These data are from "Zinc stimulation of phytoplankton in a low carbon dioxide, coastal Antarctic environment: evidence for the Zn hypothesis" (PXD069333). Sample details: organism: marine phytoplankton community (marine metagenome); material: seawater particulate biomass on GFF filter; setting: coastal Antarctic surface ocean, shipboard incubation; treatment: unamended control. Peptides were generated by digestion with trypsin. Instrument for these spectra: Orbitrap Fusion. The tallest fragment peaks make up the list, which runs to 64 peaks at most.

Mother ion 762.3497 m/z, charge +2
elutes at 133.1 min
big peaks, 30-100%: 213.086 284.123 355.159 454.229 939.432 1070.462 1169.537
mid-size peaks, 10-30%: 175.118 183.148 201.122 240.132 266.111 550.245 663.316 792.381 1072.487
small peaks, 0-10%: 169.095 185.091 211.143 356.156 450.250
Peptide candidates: {"DPAAVMFEINSC(+71.04)R": 0.70}
Neutral mass: 1522.685 Da
What each peak is:
355.159: b4
1070.462: y8
1169.537: y9
284.123: b3
939.432: y7
213.086: b2
454.229: b5
550.245: y4
175.118: y1
663.316: y5
266.111: b3-18
240.132: internal PAA
185.091: a2
169.095: internal PA